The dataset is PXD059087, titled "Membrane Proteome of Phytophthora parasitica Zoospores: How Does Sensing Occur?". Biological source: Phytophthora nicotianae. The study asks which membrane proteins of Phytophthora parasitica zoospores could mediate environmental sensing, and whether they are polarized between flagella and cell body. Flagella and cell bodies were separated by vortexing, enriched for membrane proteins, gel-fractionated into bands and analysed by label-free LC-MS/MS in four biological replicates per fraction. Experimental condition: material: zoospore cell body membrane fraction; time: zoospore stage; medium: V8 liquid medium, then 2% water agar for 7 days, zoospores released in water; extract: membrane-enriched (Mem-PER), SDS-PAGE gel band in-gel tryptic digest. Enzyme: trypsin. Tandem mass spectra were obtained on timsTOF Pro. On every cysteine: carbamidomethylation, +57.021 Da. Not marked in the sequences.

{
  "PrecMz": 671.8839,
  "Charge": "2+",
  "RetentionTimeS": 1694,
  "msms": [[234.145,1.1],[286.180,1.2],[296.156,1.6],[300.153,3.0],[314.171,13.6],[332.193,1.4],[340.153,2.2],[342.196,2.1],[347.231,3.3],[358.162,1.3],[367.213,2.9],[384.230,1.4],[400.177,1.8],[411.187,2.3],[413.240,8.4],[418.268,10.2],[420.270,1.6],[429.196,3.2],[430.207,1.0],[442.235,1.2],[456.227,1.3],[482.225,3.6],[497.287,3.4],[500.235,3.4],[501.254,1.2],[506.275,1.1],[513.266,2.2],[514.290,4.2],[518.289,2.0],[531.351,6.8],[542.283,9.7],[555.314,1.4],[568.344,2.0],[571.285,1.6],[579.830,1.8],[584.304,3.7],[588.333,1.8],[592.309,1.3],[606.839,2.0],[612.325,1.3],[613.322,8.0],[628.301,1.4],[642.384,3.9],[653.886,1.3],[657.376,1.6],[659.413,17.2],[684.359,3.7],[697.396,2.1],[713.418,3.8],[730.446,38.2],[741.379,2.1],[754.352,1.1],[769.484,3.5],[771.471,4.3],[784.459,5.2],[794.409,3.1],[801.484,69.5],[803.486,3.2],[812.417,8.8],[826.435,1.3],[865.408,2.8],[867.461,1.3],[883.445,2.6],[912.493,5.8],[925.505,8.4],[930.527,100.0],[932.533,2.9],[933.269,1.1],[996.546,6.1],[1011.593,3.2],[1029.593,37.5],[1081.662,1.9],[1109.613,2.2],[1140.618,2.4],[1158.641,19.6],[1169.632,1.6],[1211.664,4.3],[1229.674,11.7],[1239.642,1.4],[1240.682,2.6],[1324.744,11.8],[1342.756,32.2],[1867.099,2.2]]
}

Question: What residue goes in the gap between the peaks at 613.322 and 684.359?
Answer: Difference 71.037, in line with alanine (A) (residue mass 71.037).

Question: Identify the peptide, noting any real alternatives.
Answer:
  LAEVEAAQLALSK, probability 0.99

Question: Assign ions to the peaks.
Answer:
  234.145 y2+
  347.231 y3+
  418.268 y4+
  531.351 y5+
  659.413 y6+
  730.446 y7+
  801.484 y8+
  930.527 y9+
  1029.593 y10+
  1158.641 y11+
  579.830 y11++
  1229.674 y12+
  314.171 b3+
  413.240 b4+
  542.283 b5+
  613.322 b6+
  684.359 b7+
  812.417 b8+
  925.505 b9+
  996.546 b10+
  1109.613 b11+
  642.384 y6-NH3+
  713.418 y7-NH3+
  784.459 y8-NH3+
  1011.593 y10-H2O+
  1140.618 y11-H2O+
  1211.664 y12-H2O+
  296.156 b3-H2O+
  794.409 b8-H2O+
  286.180 a3+
  514.290 a5+
  1342.756 precursor+
  340.153 internal-EVE-H2O
  358.162 internal-EVE
  429.196 internal-AEVE